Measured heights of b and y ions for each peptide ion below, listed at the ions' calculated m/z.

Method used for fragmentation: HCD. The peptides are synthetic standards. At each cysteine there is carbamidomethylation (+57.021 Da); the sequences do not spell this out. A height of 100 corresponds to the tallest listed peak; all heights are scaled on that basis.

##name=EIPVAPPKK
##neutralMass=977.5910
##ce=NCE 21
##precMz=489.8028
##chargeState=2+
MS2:
243.134  11 [b2] | 368.739  100 [y7 2+] | 469.313  6 [y4] | 510.292  1 [b5] | 540.350  4 [y5] |
639.419  1 [y6] | 736.472  27 [y7]
$$$$

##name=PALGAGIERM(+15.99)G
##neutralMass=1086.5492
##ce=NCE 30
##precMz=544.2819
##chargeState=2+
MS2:
169.097  100 [b2] | 282.181  34 [b3] | 339.203  12 [b4] | 379.176  5 [y3] | 403.695  5 [y8 2+] |
410.240  12 [b5] | 433.248  2 [b9 2+] | 460.237  5 [y9 2+] | 467.261  7 [b6] | 506.766  7 [b10 2+] |
508.218  10 [y4] | 621.302  7 [y5] | 678.324  37 [y6] | 749.361  22 [y7] | 806.383  66 [y8] |
919.467  59 [y9] | 990.504  29 [y10]
$$$$

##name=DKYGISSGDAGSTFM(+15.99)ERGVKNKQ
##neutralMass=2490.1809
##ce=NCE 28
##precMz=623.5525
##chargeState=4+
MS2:
147.076  10 [y1] | 244.129  14 [b2] | 275.171  3 [y2] | 332.669  2 [b6 2+] | 376.185  1 [b7 2+] |
389.214  3 [y3] | 404.695  1 [b8 2+] | 407.193  6 [b3] | 415.254  2 [y7 2+] | 451.903  6 [y11 3+] |
462.209  9 [b9 2+] | 464.214  5 [b4] | 479.775  1 [y8 2+] | 480.914  9 [y12 3+] | 497.727  3 [b10 2+] |
499.921  13 [y13 3+] | 517.309  2 [y4] | 523.600  13 [y14 3+] | 526.238  2 [b11 2+] | 553.293  6 [y9 2+] |
561.942  4 [y15 3+] | 577.298  21 [b5] | 580.949  4 [y16 3+] | 609.960  4 [y17 3+] | 626.827  23 [y10 2+] |
638.971  4 [y18 3+] | 664.330  9 [b6] | 677.351  32 [y11 2+] | 720.867  35 [y12 2+] | 749.378  100 [y13 2+] |
750.027  4 [y21 3+] | 751.362  5 [b7] | 782.378  1 [b22 3+] | 784.896  26 [y14 2+] | 808.384  5 [b8] |
842.410  10 [y15 2+] | 870.920  11 [y16 2+] | 914.436  6 [y17 2+] | 923.411  21 [b9] | 957.952  6 [y18 2+] |
994.448  2 [b10] | 1051.469  2 [b11]
$$$$

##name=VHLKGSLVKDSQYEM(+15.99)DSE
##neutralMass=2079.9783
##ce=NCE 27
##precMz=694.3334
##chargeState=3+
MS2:
148.060  100 [y1] | 235.092  71 [y2] | 237.135  74 [b2] | 350.119  13 [y3] | 350.219  40 [b3] |
368.229  5 [b7 2+] | 417.763  9 [b8 2+] | 478.314  7 [b4] | 481.811  20 [b9 2+] | 497.155  17 [y4] |
535.335  4 [b5] | 539.324  17 [b10 2+] | 582.840  15 [b11 2+] | 626.197  6 [y5] | 646.870  34 [b12 2+] |
728.401  37 [b13 2+] | 735.451  19 [b7] | 789.261  6 [y6] | 792.923  63 [b14 2+] | 834.520  35 [b8] |
866.440  48 [b15 2+] | 922.933  13 [y16 2+] | 923.954  82 [b16 2+] | 967.470  41 [b17 2+] | 1247.473  5 [y10]
$$$$

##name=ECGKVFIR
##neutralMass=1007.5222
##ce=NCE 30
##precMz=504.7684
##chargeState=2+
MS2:
175.119  36 [y1] | 288.203  17 [y2] | 290.081  17 [b2] | 331.721  5 [y5 2+] | 347.102  2 [b3] |
360.232  14 [y6 2+] | 435.271  88 [y3] | 440.247  64 [y7 2+] | 475.197  1 [b4] | 534.340  98 [y4] |
574.265  4 [b5] | 662.435  18 [y5] | 719.456  100 [y6] | 721.334  2 [b6] | 834.418  2 [b7] |
879.487  5 [y7]
$$$$

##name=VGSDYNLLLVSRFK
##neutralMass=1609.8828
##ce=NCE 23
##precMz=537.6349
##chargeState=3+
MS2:
157.097  12 [b2] | 244.129  2 [b3] | 359.156  1 [b4] | 375.237  1 [y6 2+] | 537.314  6 [y4] |
545.343  2 [y9 2+] | 626.874  7 [y10 2+] | 636.383  4 [y5] | 684.388  7 [y11 2+] | 727.904  48 [y12 2+] |
749.346  2 [b7] | 749.467  5 [y6] | 756.414  100 [y13 2+]
$$$$

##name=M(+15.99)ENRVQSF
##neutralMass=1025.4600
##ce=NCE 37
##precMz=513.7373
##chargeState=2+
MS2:
166.086  100 [y1] | 253.118  63 [y2] | 274.118  14 [b4 2+] | 277.085  7 [b2] | 323.652  5 [b5 2+] |
381.177  4 [y3] | 387.682  6 [b6 2+] | 547.229  38 [b4] | 636.346  12 [y5] | 646.298  32 [b5] |
750.389  51 [y6] | 774.356  28 [b6] | 879.432  22 [y7]
$$$$

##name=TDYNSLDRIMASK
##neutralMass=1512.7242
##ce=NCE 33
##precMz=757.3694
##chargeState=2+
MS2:
147.113  56 [y1] | 217.082  76 [b2] | 234.145  100 [y2] | 305.182  59 [y3] | 380.145  20 [b3] |
436.222  26 [y4] | 483.220  13 [b8 2+] | 494.188  7 [b4] | 510.779  5 [y9 2+] | 539.762  4 [b9 2+] |
549.307  5 [y5] | 567.800  16 [y10 2+] | 581.220  7 [b5] | 605.282  2 [b10 2+] | 649.332  90 [y11 2+] |
694.304  3 [b6] | 705.408  36 [y6] | 706.846  19 [y12 2+] | 809.331  2 [b7] | 820.435  30 [y7] |
933.519  33 [y8] | 965.432  29 [b8] | 1020.551  59 [y9] | 1078.516  19 [b9] | 1134.594  53 [y10] |
1209.557  31 [b10] | 1280.594  39 [b11] | 1297.657  24 [y11] | 1367.626  18 [b12] | 1412.684  4 [y12]
$$$$